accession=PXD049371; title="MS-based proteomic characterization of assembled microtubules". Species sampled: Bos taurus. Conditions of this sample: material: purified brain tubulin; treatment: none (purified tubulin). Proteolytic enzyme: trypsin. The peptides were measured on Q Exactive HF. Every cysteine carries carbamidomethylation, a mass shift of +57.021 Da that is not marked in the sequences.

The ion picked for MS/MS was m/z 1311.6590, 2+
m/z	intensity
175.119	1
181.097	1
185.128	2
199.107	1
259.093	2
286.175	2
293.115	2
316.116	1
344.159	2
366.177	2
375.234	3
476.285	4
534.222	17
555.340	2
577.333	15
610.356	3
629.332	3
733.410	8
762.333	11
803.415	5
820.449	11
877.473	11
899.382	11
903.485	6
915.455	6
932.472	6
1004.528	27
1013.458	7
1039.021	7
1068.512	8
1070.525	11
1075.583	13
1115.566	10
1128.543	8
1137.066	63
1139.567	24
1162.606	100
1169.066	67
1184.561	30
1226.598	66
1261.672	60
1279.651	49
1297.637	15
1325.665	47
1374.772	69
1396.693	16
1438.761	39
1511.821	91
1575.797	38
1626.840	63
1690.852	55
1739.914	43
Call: LATPTYGDLN[+0.9840]HLVSATM[+15.9949]SGVTTSLR, almost certain, 98%
Calculated monoisotopic mass: 2621.3007 Da | Mass error: +1.1 ppm | Explained intensity: 83% | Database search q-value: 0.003 | From protein: Tubulin beta-3 chain (TUBB3, Q2T9S0) | Protein positions: 217-241 | Species: Bos taurus | Observed mass: 2621.303 Da | Stretches of unproven order: L1-A2, P4-L9, A15-M17, G19-V20, S23-L24
Peak labels: 175.119 is y1; 375.234 is y3; 476.285 is y4; 577.333 is y5; 733.410 is y7; 820.449 is y8; 1139.567 is y11; 1226.598 is y12; 1325.665 is y13; 1438.761 is y14; 1575.797 is y15; 1690.852 is y16; 1169.066 is y22++; 185.128 is b2; 286.175 is b3; 932.472 is b9; 1184.561 is b11; 1297.637 is b12; 1396.693 is b13; 803.415 is y8-NH3; 903.485 is y9-CH4SO; 1004.528 is y10-CH4SO; 1162.606 is y12-CH4SO; 1261.672 is y13-CH4SO; 1511.821 is y15-CH4SO; 1626.840 is y16-CH4SO; 1739.914 is y17-CH4SO; 1137.066 is y22-CH4SO++; 629.332 is b6-H2O; 1279.651 is b12-H2O; 181.097 is internal-TP-H2O; 199.107 is internal-TP; 366.177 is internal-LN[+0.9840]H